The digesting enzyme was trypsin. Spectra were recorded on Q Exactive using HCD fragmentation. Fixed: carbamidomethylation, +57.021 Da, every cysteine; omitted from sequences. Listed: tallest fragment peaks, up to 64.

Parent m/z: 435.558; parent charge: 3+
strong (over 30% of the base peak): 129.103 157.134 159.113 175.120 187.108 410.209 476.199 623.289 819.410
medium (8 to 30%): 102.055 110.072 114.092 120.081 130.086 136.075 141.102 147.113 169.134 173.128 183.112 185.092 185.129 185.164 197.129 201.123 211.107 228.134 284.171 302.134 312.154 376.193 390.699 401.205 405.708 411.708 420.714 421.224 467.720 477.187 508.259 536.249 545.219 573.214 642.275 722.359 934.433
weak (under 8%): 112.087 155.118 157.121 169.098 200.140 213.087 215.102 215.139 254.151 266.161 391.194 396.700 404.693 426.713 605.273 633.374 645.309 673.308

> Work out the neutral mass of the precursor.
The expression (m/z − 1.00728) × 3 evaluates to 1303.652 Da.

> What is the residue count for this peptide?
The peptide has 12 residues.

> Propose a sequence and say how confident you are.
1. ALSVDPVDSHHK: 99%

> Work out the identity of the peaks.
y1 at 147.113; y2 at 284.171; y3 at 421.224; y4 at 508.259; y5 at 623.289; y5^2 at 312.154; y6 at 722.359; y7 at 819.410; y7^2 at 410.209; y8 at 934.433; y8^2 at 467.720; b2 at 185.129; y1-18 at 129.103; y1-17 at 130.086; y2-18 at 266.161; y5-18 at 605.273; y7-18^2 at 401.205; b3-18 at 254.151; a2 at 157.134; int SVD at 302.134; int DSHH at 477.187; int PVDSH at 536.249; int PVDSHH at 673.308; H immonium at 110.072

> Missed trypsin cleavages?
Zero missed sites.